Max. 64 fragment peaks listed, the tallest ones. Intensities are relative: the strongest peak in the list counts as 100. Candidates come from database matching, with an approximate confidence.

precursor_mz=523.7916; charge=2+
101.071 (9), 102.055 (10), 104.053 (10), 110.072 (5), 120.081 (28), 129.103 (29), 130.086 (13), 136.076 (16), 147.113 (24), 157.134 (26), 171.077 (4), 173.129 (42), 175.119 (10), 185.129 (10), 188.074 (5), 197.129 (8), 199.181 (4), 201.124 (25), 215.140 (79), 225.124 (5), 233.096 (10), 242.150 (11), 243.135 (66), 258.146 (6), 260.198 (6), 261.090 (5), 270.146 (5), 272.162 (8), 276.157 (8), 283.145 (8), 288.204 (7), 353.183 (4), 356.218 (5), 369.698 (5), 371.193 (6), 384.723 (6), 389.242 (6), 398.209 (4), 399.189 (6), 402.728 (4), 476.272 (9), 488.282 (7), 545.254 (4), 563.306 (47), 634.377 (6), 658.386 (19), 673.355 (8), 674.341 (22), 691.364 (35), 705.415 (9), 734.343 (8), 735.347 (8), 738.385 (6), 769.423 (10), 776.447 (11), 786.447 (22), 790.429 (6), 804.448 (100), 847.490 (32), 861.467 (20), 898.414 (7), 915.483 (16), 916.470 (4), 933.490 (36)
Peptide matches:
- LELQSSLEK (99%)
Chemical formula: C45H79N11O17
Theoretical neutral mass: 1045.5655 Da
Precursor error: +3.0 ppm
Matched intensity: 63%
Precursor neutral mass: 1045.569 Da
Fragment ions:
804.448: y(7)
215.140: a(2)
243.135: b(2)
563.306: y(5)
173.129: int. SL-28
933.490: y(8)
691.364: y(6)
129.103: y(1)-18
201.124: int. SL
147.113: y(1)
674.341: y(6)-17
915.483: y(8)-18
130.086: y(1)-17
242.150: int. LQ
102.055: imm(E)
101.071: imm(Q)
476.272: y(4)
276.157: y(2)
673.355: y(6)-18
258.146: y(2)-18
371.193: int. ELQ
389.242: y(3)
356.218: b(3)
225.124: b(2)-18
353.183: int. ELQ-18
402.728: y(7)^2
916.470: y(8)-17

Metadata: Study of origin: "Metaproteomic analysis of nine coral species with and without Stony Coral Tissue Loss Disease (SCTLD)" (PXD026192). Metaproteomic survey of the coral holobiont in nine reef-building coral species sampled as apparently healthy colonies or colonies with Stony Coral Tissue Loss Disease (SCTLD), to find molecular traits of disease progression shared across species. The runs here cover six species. Recorded for this sample: organism: Pseudodiploria strigosa; material: coral nubbin (tissue with skeleton). Digestion was done with trypsin. Instrument | Orbitrap Fusion Lumos.